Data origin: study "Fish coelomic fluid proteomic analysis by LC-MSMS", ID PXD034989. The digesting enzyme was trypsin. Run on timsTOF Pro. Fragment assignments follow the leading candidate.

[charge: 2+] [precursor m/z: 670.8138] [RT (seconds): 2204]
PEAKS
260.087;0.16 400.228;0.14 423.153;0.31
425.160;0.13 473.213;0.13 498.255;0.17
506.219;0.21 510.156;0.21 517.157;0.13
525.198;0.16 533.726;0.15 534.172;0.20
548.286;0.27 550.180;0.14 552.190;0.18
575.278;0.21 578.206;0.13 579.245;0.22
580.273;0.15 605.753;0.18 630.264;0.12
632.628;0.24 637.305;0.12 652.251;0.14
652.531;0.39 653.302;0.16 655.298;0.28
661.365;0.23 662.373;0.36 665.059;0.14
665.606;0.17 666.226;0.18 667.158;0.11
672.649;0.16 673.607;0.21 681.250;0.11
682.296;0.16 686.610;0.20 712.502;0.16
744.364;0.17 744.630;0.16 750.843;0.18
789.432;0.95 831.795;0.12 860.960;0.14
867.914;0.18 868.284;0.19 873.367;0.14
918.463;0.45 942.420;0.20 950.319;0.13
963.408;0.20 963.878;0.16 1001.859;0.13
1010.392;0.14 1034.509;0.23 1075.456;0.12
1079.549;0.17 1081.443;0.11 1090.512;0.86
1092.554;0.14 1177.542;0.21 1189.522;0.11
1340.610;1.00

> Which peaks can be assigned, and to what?
548.286: y4, 661.365: y5, 789.432: y7, 918.463: y8, 1090.512: y10, 1177.542: y11, 423.153: b4, 552.190: b5, 580.273: y11-18(2+), 1340.610: precursor, 260.087: int SGD, 473.213: int ALQC[Carbamidomethyl]

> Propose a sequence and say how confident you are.
YSGDEGALQC[Carbamidomethyl]LK
Confidence: 99%
Other candidates: n/a

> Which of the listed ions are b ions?
b4 and b5.

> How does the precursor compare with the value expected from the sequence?
Calculated m/z 670.8112 implies an error of +3.9 ppm.